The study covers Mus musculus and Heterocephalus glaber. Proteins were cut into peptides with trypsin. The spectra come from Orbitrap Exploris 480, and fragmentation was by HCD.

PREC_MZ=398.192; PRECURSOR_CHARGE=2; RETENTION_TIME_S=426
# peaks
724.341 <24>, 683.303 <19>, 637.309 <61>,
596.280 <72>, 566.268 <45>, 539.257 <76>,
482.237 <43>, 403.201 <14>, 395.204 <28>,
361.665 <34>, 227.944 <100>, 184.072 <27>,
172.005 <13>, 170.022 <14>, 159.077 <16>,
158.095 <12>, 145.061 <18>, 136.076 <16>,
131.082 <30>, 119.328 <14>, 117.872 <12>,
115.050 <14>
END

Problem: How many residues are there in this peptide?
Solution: Peptide length = 7 residues.

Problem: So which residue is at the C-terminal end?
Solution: It is arginine (R).

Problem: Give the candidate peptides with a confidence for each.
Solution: ASAYNNR, secure

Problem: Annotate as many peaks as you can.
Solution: y5 637.309; y4 566.268; a2 131.082; y6 724.341; b2 159.077; Y immonium 136.076; y3 403.201; y1-NH3 158.095
Likely also present: GGSGGSYGR (2+), giving b2 115.050; y3 395.204; y4 482.237; y5 539.257; y6 596.280